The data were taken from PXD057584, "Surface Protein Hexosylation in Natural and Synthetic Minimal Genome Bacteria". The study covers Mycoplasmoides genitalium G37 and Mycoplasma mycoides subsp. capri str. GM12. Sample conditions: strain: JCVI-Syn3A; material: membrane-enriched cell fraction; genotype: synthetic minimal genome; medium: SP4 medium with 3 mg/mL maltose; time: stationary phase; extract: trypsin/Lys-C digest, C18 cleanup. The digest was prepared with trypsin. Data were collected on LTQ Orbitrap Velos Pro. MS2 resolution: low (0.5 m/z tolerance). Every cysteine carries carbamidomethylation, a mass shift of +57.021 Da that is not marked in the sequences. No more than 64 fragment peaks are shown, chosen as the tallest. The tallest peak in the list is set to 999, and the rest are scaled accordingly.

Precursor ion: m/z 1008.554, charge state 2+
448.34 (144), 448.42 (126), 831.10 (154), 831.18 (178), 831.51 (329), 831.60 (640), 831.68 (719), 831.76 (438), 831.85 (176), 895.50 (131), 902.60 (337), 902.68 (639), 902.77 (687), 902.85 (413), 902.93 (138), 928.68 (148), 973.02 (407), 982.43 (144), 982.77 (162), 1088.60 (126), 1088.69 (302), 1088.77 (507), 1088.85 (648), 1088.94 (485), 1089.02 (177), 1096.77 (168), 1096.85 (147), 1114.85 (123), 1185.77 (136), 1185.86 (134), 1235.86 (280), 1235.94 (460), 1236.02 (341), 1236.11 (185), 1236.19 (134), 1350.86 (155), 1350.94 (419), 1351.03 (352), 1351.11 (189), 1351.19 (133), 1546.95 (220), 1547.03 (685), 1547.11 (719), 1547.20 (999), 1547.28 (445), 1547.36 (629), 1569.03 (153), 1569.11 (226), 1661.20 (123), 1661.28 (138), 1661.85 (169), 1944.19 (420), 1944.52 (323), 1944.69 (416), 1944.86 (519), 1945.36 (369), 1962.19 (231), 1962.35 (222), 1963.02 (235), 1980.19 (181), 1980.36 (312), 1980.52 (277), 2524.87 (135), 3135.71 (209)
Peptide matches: {"EIINPVDFSVAGQVVSLTK": "90%"}
Modifications: none
Formula: C91H150N22O29
Share of listed intensity explained: 26%
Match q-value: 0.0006
Protein: NADP-dependent glyceraldehyde-3-phosphate dehydrogenase (gapN, A0AAE2EJ73)
Protein positions: 20-38
Measured neutral mass: 2015.093 Da
Peaks accounted for: 448.34 y4 | 831.18 y16^2 | 831.68 y8 | 902.77 y9 | 928.68 b8 | 1088.85 y11 | 1096.77 b10-H2O | 1114.85 b10 | 1185.77 b11 | 1235.94 y12 | 1350.94 y13 | 1547.20 y15 | 1569.11 b15 | 1661.28 y16